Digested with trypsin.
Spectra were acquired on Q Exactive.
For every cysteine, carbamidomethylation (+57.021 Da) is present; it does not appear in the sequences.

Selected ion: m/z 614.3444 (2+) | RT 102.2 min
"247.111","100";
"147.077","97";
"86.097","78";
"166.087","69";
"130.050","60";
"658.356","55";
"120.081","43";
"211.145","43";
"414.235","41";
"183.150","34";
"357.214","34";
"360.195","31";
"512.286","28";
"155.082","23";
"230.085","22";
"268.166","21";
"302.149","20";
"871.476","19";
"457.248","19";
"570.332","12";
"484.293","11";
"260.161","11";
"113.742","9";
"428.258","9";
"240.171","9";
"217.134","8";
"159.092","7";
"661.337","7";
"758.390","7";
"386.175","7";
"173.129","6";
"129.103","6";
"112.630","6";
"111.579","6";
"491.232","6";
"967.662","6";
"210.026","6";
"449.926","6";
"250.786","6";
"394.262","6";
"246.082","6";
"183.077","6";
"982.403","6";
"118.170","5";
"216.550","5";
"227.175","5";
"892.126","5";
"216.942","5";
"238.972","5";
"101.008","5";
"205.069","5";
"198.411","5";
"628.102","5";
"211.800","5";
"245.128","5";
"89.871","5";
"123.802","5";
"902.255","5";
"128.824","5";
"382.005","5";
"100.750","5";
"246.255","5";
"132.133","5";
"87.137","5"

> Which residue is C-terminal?
Q, glutamine.

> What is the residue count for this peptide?
Residues: 11.

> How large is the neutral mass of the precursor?
1226.674 Da, which is the difference m/z − 1.00728 multiplied by 2.

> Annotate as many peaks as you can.
147.077 [y1] | 260.161 [y2] | 357.214 [y3] | 414.235 [y4] | 658.356 [y6] | 247.111 [b2] | 360.195 [b3] | 457.248 [b4] | 570.332 [b5] | 871.476 [b8] | 130.050 [y1-NH3] | 155.082 [int GP] | 183.150 [int IP-CO] | 211.145 [int IP] | 217.134 [int PF-CO] | 245.128 [int PF] | 268.166 [int GPL] | 302.149 [int PFG] | 512.286 [int PLPFG] | 86.097 [imm L/I] | 120.081 [imm F]

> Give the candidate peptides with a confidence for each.
VM(ox)IPLPFGPLQ [near certain]